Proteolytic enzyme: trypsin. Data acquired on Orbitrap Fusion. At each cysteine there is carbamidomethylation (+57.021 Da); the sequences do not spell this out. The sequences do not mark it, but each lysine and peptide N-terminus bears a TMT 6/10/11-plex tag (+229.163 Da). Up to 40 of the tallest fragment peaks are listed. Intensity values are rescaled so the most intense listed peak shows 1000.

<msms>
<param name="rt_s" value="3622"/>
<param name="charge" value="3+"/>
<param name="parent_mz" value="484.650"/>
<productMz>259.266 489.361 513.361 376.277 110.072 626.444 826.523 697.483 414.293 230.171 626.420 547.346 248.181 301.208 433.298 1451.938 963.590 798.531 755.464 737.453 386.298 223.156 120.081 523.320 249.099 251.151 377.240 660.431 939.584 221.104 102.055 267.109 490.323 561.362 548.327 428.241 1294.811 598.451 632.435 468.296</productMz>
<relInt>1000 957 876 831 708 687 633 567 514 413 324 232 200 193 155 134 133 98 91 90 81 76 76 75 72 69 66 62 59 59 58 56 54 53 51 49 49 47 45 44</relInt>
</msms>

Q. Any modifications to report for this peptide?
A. None.

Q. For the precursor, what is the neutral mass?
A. Result 1450.928 Da; calc: (m/z − 1.00728) × 3.

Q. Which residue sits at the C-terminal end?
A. K (lysine).

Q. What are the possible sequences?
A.
1) AIVLAEHLK (prob. 0.99)

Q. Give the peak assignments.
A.
  376.28 y1
  489.36 y2
  626.42 y3
  755.46 y4
  939.58 y6
  301.21 b1
  414.29 b2
  513.36 b3
  626.44 b4
  697.48 b5
  826.52 b6
  963.59 b7
  737.45 y4-H2O
  386.30 a2
  598.45 a4
  798.53 a6
  1451.94 prec
  223.16 HL-CO internal
  249.10 EH-H2O internal
  251.15 HL internal
  267.11 EH internal
  102.06 imm(E)
  110.07 imm(H)
  230.17 whole tag

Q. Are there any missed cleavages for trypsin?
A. There are none.

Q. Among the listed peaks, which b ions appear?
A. b1, b2, b3, b4, b5, b6 and b7.

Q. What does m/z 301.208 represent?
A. At m/z 301.208 the ion is b1, which denotes the first residue (A), charge 1+.

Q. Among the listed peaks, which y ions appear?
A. y1, y2, y3, y4 and y6.